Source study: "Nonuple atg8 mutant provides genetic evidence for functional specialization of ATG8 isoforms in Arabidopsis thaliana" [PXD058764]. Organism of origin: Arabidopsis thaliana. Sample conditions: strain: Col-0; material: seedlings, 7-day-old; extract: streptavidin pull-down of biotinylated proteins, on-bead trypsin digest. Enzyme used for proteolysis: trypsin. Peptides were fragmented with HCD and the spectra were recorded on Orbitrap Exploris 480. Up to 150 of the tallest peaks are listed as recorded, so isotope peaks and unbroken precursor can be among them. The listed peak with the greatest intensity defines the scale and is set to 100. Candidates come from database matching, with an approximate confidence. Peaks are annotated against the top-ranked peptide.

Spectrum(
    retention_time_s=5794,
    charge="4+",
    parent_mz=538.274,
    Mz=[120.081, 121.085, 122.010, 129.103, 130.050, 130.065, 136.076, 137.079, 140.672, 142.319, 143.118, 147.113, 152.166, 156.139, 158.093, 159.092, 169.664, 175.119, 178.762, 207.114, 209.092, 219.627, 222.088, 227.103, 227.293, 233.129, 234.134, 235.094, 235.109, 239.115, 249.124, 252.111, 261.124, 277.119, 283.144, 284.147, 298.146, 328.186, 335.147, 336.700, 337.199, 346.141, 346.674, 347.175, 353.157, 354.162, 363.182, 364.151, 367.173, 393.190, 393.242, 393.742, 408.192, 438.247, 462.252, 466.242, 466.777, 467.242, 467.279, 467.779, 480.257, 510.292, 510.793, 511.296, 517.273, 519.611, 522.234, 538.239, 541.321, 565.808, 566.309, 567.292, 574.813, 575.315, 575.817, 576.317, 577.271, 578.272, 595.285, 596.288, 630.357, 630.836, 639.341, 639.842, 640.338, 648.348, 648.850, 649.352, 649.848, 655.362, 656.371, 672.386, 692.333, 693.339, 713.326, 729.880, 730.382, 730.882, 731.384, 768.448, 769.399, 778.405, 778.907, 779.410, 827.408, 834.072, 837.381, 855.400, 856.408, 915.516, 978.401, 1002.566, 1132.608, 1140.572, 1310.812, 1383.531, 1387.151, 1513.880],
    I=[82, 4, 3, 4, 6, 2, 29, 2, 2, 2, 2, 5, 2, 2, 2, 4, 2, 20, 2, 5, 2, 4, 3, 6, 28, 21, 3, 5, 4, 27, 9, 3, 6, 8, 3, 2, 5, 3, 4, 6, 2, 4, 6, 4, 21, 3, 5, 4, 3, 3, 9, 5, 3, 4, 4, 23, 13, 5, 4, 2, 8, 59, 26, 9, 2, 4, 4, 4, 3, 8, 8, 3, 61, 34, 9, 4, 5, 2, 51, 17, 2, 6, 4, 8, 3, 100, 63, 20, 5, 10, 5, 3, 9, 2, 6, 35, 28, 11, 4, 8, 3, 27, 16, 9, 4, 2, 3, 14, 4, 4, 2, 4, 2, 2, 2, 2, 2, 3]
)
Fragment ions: 648.348 -> y10++; 120.081 -> imm(F); 648.850 -> y10++ isotope; 574.813 -> y9++; 510.292 -> y8++; 595.285 -> b5; 729.880 -> y11++; 575.315 -> y9++ isotope; 136.076 -> imm(Y); 730.382 -> y11++ isotope; 239.115 -> b2; 778.405 -> y12++; 510.793 -> y8++ isotope; 466.242 -> b4; 353.157 -> b3; 233.129 -> PY-CO internal; 649.352 -> y10++ 2nd isotope; 175.119 -> y1; 596.288 -> b5 isotope; 778.907 -> y12++ isotope; 855.400 -> b7; 466.777 -> y7++; 730.882 -> y11++ 2nd isotope; 655.362 -> y5-NH3; 575.817 -> y9++ 2nd isotope; 692.333 -> b6; 393.242 -> y6++; 249.124 -> FE-CO internal; 511.296 -> y8++ 2nd isotope; 779.410 -> y12++ 2nd isotope; 566.309 -> y9-H2O++ isotope; 277.119 -> FE internal; 565.808 -> y9-H2O++; 768.448 -> y6-NH3; 336.700 -> y5++; 261.124 -> PY internal; 227.103 -> EP internal; 346.674 -> b6++; 656.371 -> y5-NH3 isotope; 207.114 -> SF-CO internal; 649.848 -> y10++ 3rd isotope; 298.146 -> b5++; 393.742 -> y6++ isotope; 467.242 -> b4 isotope; 577.271 -> b5-H2O; 347.175 -> b6++ isotope; 335.147 -> b3-H2O; 346.141 -> FES-H2O internal; 364.151 -> FES internal; 438.247 -> a4; 467.279 -> y7++ isotope; 856.408 -> b7 isotope; 639.341 -> y10-H2O++; 731.384 -> y11++ 3rd isotope; 827.408 -> a7; 235.109 -> SF internal; 576.317 -> y9++ 3rd isotope; 915.516 -> y7-NH3; 121.085 -> imm(F) isotope; 567.292 -> a5; 354.162 -> b3 isotope; 672.386 -> y5; 328.186 -> y5-NH3++; 252.111 -> HN internal; 234.134 -> PY-CO internal isotope; 541.321 -> y4-NH3; 408.192 -> PYF internal; 769.399 -> y12-H2O++; 693.339 -> b6 isotope; 137.079 -> imm(Y) isotope; 337.199 -> y5++ isotope; 158.093 -> y1-NH3; 467.779 -> y7++ 2nd isotope; 209.092 -> EP-H2O internal; 578.272 -> b5-H2O isotope
Possible sequences: {"THNLEPYFESFINNLRR": "secure"}
PTMs: none | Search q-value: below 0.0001 | Taxon: Homo sapiens | Precursor neutral mass: 2149.067 Da | Order not shown by the fragments: T1-H2, N13-R16